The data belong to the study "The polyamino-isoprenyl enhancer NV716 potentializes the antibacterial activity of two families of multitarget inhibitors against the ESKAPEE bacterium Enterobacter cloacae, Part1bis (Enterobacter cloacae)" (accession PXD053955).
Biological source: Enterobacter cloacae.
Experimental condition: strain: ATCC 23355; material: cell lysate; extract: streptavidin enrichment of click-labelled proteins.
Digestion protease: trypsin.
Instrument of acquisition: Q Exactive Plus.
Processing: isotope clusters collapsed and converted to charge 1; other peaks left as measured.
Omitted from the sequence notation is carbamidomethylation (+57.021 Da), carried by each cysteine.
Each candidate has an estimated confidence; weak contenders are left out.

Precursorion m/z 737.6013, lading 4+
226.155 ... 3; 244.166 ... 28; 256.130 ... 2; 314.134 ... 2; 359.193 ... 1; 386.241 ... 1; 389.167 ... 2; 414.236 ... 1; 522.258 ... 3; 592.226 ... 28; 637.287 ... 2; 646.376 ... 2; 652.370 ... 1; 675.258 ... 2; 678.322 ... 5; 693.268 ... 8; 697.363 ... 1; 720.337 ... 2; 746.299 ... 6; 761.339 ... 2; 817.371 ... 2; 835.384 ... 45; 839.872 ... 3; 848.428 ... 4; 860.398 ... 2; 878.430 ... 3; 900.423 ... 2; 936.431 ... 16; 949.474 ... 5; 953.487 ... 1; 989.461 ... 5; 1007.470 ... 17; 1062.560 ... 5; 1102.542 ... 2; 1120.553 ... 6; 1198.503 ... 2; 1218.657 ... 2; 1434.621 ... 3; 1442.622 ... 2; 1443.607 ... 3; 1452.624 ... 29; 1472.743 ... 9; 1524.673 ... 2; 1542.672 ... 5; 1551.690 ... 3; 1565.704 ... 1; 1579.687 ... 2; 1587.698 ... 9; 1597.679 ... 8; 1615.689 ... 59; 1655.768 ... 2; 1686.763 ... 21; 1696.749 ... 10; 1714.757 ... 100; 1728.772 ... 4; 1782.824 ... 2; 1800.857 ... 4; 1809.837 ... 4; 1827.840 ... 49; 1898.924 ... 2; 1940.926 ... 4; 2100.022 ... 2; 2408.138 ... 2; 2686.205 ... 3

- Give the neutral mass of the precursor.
  2946.376 Da. Working: subtract the proton mass 1.00728 from the m/z, then multiply by 4.

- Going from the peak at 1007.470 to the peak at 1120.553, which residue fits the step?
  The peaks are 113.083 apart, matching leucine or isoleucine (L/I) with residue mass 113.084.

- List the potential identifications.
  1. ATTDKEDAYRDADYVIIATPTDYDPK | 99%

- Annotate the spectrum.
  * 244.166 = y2
* 359.193 = y3
* 522.258 = y4
* 637.287 = y5
* 835.384 = y7
* 936.431 = y8
* 1007.470 = y9
* 1120.553 = y10
* 389.167 = b4
* 761.339 = b7
* 1452.624 = b13
* 1615.689 = b14
* 1714.757 = b15
* 1827.840 = b16
* 1940.926 = b17
* 226.155 = y2-18
* 817.371 = y7-18
* 989.461 = y9-18
* 1102.542 = y10-18
* 256.130 = b3-18
* 1434.621 = b13-18
* 1597.679 = b14-18
* 1696.749 = b15-18
* 1809.837 = b16-18
* 2408.138 = b22-18
* 2686.205 = b24-18
* 1587.698 = a14
* 1686.763 = a15
* 314.134 = int. PTD
* 592.226 = int. PTDYD

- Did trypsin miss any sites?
  Uncut after K5 and R10; total 2.

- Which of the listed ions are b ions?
  b4, b7, b13, b14, b15, b16 and b17.

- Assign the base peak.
  That peak, m/z 1714.757, is b15: the first 15 residues (ATTDKEDAYRDADYV), charge 1+.

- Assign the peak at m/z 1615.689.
  m/z 1615.689 is identified as b14, representing the first 14 residues (ATTDKEDAYRDADY), charge 1+.